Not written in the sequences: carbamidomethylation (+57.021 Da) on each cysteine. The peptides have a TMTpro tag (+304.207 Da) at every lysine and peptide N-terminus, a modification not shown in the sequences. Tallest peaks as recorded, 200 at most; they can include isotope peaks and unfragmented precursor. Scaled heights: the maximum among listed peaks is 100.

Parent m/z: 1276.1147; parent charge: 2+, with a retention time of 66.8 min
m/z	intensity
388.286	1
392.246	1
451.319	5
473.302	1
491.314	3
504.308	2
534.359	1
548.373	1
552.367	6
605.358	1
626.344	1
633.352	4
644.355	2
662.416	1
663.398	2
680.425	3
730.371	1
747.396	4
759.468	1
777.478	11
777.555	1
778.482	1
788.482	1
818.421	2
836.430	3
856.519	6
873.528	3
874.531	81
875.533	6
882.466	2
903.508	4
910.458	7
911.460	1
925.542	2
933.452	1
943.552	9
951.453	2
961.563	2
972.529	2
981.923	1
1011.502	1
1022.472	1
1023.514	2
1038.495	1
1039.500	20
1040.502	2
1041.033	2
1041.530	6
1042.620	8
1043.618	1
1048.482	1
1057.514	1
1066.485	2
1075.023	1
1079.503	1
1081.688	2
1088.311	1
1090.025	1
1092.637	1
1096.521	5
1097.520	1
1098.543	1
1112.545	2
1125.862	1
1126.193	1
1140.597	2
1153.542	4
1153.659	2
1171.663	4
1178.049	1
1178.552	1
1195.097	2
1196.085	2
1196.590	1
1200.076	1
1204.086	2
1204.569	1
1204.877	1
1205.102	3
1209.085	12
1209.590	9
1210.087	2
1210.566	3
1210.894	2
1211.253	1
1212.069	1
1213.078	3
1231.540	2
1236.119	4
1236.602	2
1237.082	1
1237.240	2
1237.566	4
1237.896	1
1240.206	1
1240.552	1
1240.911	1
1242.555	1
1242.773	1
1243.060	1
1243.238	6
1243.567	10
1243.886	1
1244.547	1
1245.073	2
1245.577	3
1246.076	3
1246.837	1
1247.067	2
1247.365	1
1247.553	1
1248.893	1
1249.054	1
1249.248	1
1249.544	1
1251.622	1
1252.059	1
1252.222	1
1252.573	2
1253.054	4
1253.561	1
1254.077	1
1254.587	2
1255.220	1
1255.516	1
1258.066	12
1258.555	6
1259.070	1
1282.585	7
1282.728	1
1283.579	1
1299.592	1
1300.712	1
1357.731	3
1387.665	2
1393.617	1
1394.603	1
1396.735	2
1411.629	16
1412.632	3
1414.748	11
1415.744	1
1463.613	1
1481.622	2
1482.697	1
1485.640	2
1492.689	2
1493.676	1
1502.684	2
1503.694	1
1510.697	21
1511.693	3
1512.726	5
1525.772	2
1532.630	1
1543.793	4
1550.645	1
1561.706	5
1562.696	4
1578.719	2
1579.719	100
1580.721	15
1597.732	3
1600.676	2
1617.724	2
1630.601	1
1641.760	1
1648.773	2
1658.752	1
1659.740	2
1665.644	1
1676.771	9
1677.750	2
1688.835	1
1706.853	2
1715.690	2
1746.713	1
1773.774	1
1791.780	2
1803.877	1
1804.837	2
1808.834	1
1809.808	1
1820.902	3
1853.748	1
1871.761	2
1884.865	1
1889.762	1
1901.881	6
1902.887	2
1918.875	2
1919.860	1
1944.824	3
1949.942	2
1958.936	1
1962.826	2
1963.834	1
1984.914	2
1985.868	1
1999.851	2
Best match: AQENYEGGEEVS(+79.97)PPQTK
P(correct): 0.99
Competing matches: nothing close
Chemical formula: C94[13C]14H170N23[15N]4O41P; Monoisotopic mass: 2550.2136 Da; Error: +0.5 ppm; Share of listed intensity explained: 63%; Bond coverage: 15 of 16; Protein: Ubiquitin carboxyl-terminal hydrolase 9X (Usp9x, P70398); Protein positions: 2536-2552; Organism: Mus musculus; Residues whose order the peaks leave open: A1-Q2
Assignments: y1 at 451.319 | b2 at 504.308 | y2-H2O at 534.359 | y2 at 552.367 | a3 at 605.358 | b3 at 633.352 | y3-H2O at 662.416 | y3-NH3 at 663.398 | y3 at 680.425 | b4-NH3 at 730.371 | b4 at 747.396 | y4-H2O at 759.468 | y4 at 777.478 | y4 M+1 at 778.482 | y5-H2O at 856.519 | y5 at 874.531 | y5 M+1 at 875.533 | a5 at 882.466 | b5 at 910.458 | b5 M+1 at 911.460 | y6-H3PO4 at 943.552 | a6 at 1011.502 | b6-NH3 at 1022.472 | y6-H2O at 1023.514 | b6 at 1039.500 | b6 M+1 at 1040.502 | y6 at 1041.530 | y7-H3PO4 at 1042.620 | y7-H3PO4 M+1 at 1043.618 | b7-NH3 at 1079.503 | b7 at 1096.521 | b7 M+1 at 1097.520 | y7 at 1140.597 | b8 at 1153.542 | y8-H3PO4 at 1171.663 | y8-H2O at 1251.622 | a9 at 1254.587 | b9 at 1282.585 | b9 M+1 at 1283.579 | y9-H3PO4 at 1300.712 | y10-H3PO4 at 1357.731 | b10-H2O at 1393.617 | b10-NH3 at 1394.603 | b10 at 1411.629 | b10 M+1 at 1412.632 | y11-H3PO4 at 1414.748 | y11-H3PO4 M+1 at 1415.744 | a11 at 1482.697 | b11-H2O at 1492.689 | b11 at 1510.697 | b11 M+1 at 1511.693 | y11 at 1512.726 | y12-H3PO4 at 1543.793 | b12-H3PO4 at 1579.719 | b12-H3PO4 M+1 at 1580.721 | y12 at 1641.760 | b13-H3PO4 at 1676.771 | y13-H3PO4 at 1706.853 | y13 at 1804.837 | y14-H3PO4 at 1820.902 | b15-H3PO4 at 1901.881 | b15-H3PO4 M+1 at 1902.887 | y14 at 1918.875 | y15-H3PO4 at 1949.942 | b15 at 1999.851

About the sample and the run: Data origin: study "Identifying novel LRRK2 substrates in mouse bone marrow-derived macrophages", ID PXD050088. The sample was obtained from Mus musculus. Digestion enzyme: trypsin. MS instrument: Orbitrap Eclipse | fragmentation: CID.